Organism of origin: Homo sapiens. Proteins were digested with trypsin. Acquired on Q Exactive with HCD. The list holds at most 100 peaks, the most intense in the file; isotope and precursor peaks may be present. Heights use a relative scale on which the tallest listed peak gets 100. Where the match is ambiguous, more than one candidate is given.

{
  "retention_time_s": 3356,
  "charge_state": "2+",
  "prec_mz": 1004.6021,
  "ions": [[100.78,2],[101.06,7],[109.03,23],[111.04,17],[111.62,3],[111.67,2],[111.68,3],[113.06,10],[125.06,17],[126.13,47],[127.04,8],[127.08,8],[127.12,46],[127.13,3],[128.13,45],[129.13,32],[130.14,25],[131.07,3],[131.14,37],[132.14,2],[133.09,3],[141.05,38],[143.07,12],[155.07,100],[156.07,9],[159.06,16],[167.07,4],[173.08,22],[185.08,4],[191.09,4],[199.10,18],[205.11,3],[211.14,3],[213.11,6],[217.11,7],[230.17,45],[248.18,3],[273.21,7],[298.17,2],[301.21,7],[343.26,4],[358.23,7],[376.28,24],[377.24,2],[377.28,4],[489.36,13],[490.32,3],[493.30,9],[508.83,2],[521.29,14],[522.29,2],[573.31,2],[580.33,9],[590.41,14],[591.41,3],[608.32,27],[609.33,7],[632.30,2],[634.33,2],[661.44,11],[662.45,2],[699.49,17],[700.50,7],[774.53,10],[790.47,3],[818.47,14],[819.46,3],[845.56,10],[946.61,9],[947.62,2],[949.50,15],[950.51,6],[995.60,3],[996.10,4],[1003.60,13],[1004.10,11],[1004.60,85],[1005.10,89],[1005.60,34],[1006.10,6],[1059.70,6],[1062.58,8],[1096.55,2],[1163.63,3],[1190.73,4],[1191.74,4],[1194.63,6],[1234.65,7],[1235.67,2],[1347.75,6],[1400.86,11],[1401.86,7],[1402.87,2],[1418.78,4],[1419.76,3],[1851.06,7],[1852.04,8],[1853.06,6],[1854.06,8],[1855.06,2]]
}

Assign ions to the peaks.
126.13 is reporter ion, 127.12 is reporter ion, 127.13 is reporter ion, 128.13 is reporter ion, 129.13 is reporter ion, 130.14 is reporter ion, 131.14 is reporter ion, 132.14 is reporter ion isotope, 230.17 is cleaved tag, 273.21 is a1, 298.17 is int. SPI, 301.21 is b1, 358.23 is b2, 376.28 is y1, 377.28 is y1 isotope, 489.36 is y2, 493.30 is a3, 521.29 is b3, 522.29 is b3 isotope, 580.33 is a4, 590.41 is y3, 591.41 is y3 isotope, 608.32 is b4, 609.33 is b4 isotope, 661.44 is y4, 662.45 is y4 isotope, 774.53 is y5, 790.47 is a6, 818.47 is b6, 819.46 is b6 isotope, 845.56 is y6, 946.61 is y7, 947.62 is y7 isotope, 949.50 is b7, 950.51 is b7 isotope, 995.60 is precursor-H2O++, 996.10 is precursor-NH3++, 1004.60 is precursor++, 1005.10 is precursor++ isotope, 1005.60 is precursor++ 2nd isotope, 1006.10 is precursor++ 3rd isotope, 1059.70 is y8, 1062.58 is b8, 1163.63 is b9, 1190.73 is y9, 1191.74 is y9 isotope, 1234.65 is b10, 1235.67 is b10 isotope, 1347.75 is b11, 1400.86 is y11, 1401.86 is y11 isotope, 1402.87 is y11 2nd isotope, 1418.78 is b12

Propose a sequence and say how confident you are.
(tmt)-AGYSPIMLTALATLK(tmt)
Estimated confidence: 0.99
Not ruled out: none in contention

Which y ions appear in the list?
y1, y2, y3, y4, y5, y6, y7, y8, y9 and y11.